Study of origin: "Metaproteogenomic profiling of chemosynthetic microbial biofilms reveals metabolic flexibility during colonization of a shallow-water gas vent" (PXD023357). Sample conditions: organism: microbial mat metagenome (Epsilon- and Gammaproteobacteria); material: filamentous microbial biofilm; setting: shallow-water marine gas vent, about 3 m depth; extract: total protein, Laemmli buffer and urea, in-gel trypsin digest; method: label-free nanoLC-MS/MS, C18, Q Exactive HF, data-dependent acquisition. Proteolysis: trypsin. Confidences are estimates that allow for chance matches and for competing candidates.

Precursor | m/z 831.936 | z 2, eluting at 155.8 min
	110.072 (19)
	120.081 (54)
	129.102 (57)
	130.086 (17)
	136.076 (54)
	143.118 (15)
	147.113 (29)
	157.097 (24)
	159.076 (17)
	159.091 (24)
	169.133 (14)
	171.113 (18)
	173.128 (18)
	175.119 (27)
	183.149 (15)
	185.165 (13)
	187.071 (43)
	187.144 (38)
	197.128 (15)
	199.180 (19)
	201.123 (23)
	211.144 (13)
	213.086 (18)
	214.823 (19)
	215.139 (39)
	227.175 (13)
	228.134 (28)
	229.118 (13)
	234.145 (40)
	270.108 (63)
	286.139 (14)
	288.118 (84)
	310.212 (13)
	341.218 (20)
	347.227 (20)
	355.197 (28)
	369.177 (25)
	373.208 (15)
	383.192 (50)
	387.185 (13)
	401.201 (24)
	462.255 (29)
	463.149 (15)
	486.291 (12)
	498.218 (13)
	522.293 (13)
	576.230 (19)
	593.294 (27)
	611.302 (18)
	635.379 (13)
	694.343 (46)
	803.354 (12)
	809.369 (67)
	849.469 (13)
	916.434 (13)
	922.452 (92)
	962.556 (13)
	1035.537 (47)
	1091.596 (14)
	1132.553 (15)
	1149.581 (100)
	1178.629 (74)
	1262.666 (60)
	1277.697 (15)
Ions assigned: 129.102 is y1-H2O; 130.086 is y1-NH3; 147.113 is y1; 159.076 is a2; 173.128 is int(IS-CO); 187.071 is b2; 187.144 is int(TL-CO); 197.128 is int(TL-H2O); 199.180 is int(LL-CO); 201.123 is int(IS); 215.139 is int(TL); 227.175 is int(LL); 228.134 is int(LN); 229.118 is int(LN[Deamidated]); 234.145 is y2; 270.108 is b3-H2O; 288.118 is b3; 341.218 is int(LLN); 347.227 is y3; 373.208 is a4; 383.192 is b4-H2O; 401.201 is b4; 462.255 is y4; 463.149 is int(N[Deamidated]TMD); 593.294 is y5; 611.302 is b6-NH3; 694.343 is y6; 809.369 is y7; 922.452 is y8; 1035.537 is y9; 1132.553 is y10-NH3; 1149.581 is y10; 1262.666 is y11
Peptide call: GETLLNLLN[Deamidated]TMDISK
Assignment confidence: confident, 99%
Runners-up: none close
Mods: deamidation on N9
Molecular formula: C71H123N17O26S
Calculated mass: 1661.8546 Da
Bond coverage: 13 of 14
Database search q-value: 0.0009
Neutral mass: 1661.857 Da
Residues whose order the peaks leave open: G1-E2